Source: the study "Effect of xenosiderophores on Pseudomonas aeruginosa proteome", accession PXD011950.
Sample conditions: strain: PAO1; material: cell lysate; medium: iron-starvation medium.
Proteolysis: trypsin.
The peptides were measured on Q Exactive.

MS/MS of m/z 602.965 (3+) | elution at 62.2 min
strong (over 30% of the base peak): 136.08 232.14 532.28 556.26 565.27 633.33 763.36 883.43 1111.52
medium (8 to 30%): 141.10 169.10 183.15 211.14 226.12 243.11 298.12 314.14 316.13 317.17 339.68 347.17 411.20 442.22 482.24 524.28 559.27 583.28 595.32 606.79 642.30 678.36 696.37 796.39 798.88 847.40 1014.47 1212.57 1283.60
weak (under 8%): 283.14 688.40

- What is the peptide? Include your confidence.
  LPAGGQATPMSYTGKDGR [99%]

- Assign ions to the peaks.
  232.14 y2, 347.17 y3, 532.28 y5, 633.33 y6, 317.17 y6++, 796.39 y7, 883.43 y8, 442.22 y8++, 1014.47 y9, 1111.52 y10, 556.26 y10++, 1212.57 y11, 606.79 y11++, 1283.60 y12, 642.30 y12++, 763.36 y15++, 798.88 y16++, 847.40 y17++, 565.27 y17+++, 211.14 b2, 524.28 b6, 595.32 b7, 696.37 b8, 678.36 b8-H2O, 183.15 a2, 141.10 internal PA-CO, 169.10 internal PA, 226.12 internal PAG, 243.11 internal GGQ, 283.14 internal PAGG, 298.12 internal PMS-H2O, 314.14 internal AGGQ, 316.13 internal PMS, 411.20 internal PAGGQ, 482.24 internal PAGGQA, 136.08 immonium Y